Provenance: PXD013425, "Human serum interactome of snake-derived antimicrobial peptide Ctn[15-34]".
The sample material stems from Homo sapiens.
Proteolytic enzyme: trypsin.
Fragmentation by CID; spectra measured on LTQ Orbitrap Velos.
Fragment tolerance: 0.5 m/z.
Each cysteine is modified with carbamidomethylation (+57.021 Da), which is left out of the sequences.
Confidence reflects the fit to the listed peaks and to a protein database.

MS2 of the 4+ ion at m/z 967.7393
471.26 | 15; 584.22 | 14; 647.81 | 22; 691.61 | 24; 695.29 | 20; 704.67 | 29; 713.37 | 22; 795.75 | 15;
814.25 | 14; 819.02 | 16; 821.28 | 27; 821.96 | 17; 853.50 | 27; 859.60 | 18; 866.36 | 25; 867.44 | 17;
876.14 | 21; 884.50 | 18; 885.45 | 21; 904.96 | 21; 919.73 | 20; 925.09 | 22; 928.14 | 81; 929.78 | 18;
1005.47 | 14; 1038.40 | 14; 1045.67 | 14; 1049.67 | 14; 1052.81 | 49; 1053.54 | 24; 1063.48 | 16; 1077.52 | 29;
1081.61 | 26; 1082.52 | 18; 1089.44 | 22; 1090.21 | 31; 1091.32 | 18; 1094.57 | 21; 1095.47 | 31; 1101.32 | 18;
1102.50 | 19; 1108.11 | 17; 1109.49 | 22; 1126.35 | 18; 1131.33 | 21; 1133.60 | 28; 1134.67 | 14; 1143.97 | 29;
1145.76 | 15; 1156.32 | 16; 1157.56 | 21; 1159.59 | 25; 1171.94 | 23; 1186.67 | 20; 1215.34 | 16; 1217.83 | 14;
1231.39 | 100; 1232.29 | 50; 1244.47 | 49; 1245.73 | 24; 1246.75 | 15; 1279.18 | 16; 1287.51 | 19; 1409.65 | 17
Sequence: SFVHLEPMSHELPCGHTQTVQAHYILN[Ammonia-loss]GGTLLGLK (25%); else other (75%)
Observed mass: 3866.928 Da
What each peak is: 1231.39 = y23(2+); 1052.81 = y29(3+); 1244.47 = y12 or b22(2+); 1095.47 = b19(2+) or y30(3+); 821.28 = y23(3+); 1081.61 = y11; 647.81 = b11(2+); 713.37 = b6; 1287.51 = y24(2+); 1102.50 = y21(2+); 1082.52 = y11 isotope; 471.26 = b4 or b8(2+); 1005.47 = y19(2+) or b26(3+); 584.22 = b5